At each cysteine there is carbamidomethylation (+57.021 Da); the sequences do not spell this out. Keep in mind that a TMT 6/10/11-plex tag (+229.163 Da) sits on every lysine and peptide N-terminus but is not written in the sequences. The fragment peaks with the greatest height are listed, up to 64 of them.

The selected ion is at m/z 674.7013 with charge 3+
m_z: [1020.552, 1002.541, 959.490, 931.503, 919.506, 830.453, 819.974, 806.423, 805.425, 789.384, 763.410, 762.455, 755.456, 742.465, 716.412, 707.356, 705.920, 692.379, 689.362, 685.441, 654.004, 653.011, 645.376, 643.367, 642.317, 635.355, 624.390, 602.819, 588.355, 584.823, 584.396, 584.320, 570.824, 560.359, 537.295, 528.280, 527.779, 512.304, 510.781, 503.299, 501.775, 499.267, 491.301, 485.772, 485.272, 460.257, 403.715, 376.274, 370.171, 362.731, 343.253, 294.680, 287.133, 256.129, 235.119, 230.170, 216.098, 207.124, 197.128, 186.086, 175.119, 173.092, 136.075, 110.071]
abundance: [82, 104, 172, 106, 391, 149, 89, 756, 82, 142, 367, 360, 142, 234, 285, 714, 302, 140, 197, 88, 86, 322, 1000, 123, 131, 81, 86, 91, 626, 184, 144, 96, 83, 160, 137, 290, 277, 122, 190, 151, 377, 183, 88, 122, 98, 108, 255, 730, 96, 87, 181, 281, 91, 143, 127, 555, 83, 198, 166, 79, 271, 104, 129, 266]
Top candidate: AAGYDVLTATNAGPDK (secure)
PTMs: only the fixed ones; Elemental formula: C83[13C]8H146N20[15N]2O29; Theoretical neutral mass: 2021.0835 Da; Precursor error: -0.7 ppm; Explained intensity: 48%; Backbone bonds with an ion: 11 of 15; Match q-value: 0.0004; Observed mass: 2021.082 Da
Fragment matches: y1 = 376.27, y2 = 491.30, y3 = 588.36, y3(2+) = 294.68, y4 = 645.38, y5 = 716.41, y6 = 830.45, y7 = 931.50, y8 = 1002.54, y8(2+) = 501.78, b5 = 707.36, b6 = 806.42, b7 = 919.51, b8 = 1020.55, internal TA = 173.09, internal NA = 186.09, internal TN = 216.10, internal ATN = 287.13, imm(Y) = 136.08, tag ion = 230.17

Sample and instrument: Species: Oceanidesulfovibrio marinus. Sample details: run type: fraction series; strain: CS1; material: cells. Enzyme: trypsin. Acquisition details: instrument Q Exactive Plus, fragmentation HCD.